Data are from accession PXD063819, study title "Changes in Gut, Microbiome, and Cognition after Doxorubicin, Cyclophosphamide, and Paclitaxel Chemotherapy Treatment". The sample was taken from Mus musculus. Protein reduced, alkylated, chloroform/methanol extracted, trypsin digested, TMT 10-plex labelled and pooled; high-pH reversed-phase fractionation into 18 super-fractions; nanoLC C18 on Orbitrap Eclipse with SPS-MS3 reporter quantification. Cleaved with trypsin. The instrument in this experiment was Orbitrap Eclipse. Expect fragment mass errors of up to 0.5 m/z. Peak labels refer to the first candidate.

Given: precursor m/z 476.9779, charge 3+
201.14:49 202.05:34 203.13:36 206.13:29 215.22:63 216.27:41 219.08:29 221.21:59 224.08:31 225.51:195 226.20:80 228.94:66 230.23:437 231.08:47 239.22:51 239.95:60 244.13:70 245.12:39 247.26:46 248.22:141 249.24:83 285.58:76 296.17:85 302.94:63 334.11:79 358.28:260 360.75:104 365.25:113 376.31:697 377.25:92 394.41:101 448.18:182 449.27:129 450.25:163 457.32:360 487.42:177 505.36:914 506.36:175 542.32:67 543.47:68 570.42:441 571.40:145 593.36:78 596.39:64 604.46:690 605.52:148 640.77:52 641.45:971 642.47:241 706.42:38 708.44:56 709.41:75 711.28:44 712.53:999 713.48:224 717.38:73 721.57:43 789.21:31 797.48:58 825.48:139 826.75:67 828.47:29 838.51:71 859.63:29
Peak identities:
* 376.31 = y1+
* 505.36 = y2+
* 604.46 = y3+
* 859.63 = y6+
* 358.28 = b1+
* 457.32 = b2+
* 570.42 = b3+
* 641.45 = b4+
* 712.53 = b5+
* 825.48 = b6+
* 377.25 = y1+ M+1
* 506.36 = y2+ M+1
* 571.40 = b3+ M+1
* 605.52 = y3+ M+1
* 642.47 = b4+ M+1
* 713.48 = b5+ M+1
Assignment: [+229.1629]-QVLAAIVEK[+229.1629] (99%)
Elemental formula: C60[13C]8H119N13[15N]2O17 | Calculated monoisotopic mass: 1427.9117 Da | Precursor error: +0.1 ppm | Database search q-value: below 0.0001 | From protein: Phosphoacetylglucosamine mutase (Pgm3, Q9CYR6) | Location: 104-112 | Taxon: Mus musculus | Residues the ladder does not order: none